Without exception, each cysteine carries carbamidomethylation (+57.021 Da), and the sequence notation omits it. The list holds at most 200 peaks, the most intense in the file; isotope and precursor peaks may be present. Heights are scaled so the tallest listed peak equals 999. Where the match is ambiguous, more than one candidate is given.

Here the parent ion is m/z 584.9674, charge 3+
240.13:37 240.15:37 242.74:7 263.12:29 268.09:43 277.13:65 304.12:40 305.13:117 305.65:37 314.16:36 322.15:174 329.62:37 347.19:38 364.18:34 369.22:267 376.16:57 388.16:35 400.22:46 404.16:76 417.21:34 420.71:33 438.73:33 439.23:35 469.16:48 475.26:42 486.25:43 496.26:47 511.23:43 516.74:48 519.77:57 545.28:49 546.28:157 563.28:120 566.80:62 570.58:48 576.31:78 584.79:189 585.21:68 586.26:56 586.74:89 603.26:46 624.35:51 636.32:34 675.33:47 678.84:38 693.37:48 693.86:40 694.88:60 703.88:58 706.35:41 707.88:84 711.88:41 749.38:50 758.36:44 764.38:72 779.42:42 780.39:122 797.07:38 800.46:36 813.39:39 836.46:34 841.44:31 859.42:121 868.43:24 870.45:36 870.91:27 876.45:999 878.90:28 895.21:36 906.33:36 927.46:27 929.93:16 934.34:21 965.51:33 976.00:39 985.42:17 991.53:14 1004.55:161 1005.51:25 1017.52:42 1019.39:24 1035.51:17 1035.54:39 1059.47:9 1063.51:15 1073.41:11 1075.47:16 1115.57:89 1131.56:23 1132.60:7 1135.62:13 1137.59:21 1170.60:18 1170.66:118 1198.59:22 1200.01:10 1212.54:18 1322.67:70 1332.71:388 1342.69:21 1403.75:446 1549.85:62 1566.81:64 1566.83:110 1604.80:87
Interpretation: WYASLQKPSWHPPR 0.99
PTMs: none | Mass error: -5.3 ppm | Matched intensity: 40% | Protein's organism: Mus musculus | Order taken from the database: S4-L5, P8-H11, P12-R14
Explained peaks: 369.22 y3; 400.22 int ASLQ; 438.73 y7^2; 439.23 b7^2; 566.80 y9^2; 675.33 y5-NH3; 693.37 y12-H2O^2; 693.86 y12-NH3^2; 859.42 y7-NH3; 876.45 y7; 1004.55 y8; 1115.57 y9-NH3; 1132.60 y9; 1332.71 y11; 1403.75 y12; 1566.81 y13

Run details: The sample was sourced from Mus musculus. Sample details: material: sperm from caudal epididymis; time: 8 weeks old; multiplexed genotypes: Tmem232 knockout and wild type. The digestion used trypsin. Recorded on timsTOF Pro. Fragment peaks have been charge-reduced to 1+ wherever their charge could be determined.